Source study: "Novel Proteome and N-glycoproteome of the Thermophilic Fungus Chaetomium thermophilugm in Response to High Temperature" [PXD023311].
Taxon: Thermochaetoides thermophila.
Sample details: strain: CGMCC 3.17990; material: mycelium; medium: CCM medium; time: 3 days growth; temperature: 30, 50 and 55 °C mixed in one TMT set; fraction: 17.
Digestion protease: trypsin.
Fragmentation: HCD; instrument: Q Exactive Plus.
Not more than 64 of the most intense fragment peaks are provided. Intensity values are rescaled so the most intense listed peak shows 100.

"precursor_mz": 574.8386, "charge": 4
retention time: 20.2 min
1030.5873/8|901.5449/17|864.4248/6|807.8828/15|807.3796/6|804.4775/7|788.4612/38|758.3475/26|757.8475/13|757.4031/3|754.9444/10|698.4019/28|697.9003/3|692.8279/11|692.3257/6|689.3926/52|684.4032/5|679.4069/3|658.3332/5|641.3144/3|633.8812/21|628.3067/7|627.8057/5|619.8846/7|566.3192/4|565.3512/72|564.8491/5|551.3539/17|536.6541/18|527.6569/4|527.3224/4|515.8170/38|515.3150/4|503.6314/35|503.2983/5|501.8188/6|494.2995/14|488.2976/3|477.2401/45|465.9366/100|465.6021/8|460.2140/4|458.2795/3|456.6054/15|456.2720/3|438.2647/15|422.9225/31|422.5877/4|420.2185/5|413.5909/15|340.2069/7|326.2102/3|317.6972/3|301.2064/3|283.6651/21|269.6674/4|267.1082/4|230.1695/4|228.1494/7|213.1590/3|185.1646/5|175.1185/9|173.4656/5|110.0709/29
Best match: (+229.16)-IDK(+229.16)SQVHEIVLVGGSTR
Conf.: firm
Modified residues: a TMT 6/10/11-plex tag on the N-terminus and a TMT 6/10/11-plex tag on K3
Molecular formula: C95[13C]8H176N26[15N]2O30
Theoretical neutral mass: 2295.3316 Da
Mass error: -2.8 ppm
Share of listed intensity explained: 66%
Backbone bonds with an ion: 10 of 16
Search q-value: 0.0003
Protein's organism: Chaetomium thermophilum
Measured neutral mass: 2295.325 Da
Ion assignments:
mz,ion
175.12,y1
420.22,y4
477.24,y5
689.39,y7
788.46,y8
901.54,y9
1030.59,y10
458.28,b2
515.82,b5++
565.35,b6++
633.88,b7++
422.92,b7+++
698.40,b8++
465.94,b8+++
754.94,b9++
503.63,b9+++
804.48,b10++
536.65,b10+++
460.21,y5-NH3
185.16,IV-CO internal
213.16,IV internal
267.11,HE internal
110.07,imm. H
230.17,whole tag